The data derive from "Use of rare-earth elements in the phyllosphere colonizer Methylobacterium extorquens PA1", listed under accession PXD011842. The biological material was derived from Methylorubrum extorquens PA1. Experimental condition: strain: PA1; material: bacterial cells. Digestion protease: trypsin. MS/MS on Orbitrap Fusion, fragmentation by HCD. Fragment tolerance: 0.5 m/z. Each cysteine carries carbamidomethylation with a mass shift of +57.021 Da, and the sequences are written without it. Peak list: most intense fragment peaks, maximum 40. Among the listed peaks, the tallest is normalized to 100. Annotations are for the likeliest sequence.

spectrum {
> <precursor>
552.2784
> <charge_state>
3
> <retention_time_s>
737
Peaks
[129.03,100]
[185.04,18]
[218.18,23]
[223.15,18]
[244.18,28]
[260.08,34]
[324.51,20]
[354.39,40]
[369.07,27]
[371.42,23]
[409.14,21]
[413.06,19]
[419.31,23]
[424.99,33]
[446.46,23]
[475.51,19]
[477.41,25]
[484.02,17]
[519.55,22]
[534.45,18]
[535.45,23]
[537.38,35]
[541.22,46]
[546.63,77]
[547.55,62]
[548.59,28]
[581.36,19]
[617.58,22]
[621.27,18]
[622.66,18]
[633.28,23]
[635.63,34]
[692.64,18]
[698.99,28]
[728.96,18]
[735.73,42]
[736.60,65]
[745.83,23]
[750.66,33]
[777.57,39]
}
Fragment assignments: 419.31 (y4); 534.45 (y5 +D); 633.28 (y6 +V); 777.57 (y8 +SG); 260.08 (b2 +KM); 750.66 (b6); 413.06 (b11+++); 129.03 (y1-H2O); 546.63 (p-H2O+++)
Candidate peptides: {"KMQSFKQSGVDGNTK": "near certain, 99%"}
Modifications: none; Monoisotopic mass: 1653.8145 Da; Share of listed intensity explained: 30%; Stretches of unproven order: K1-M2, Q3-K6, S8-G9, G12-K15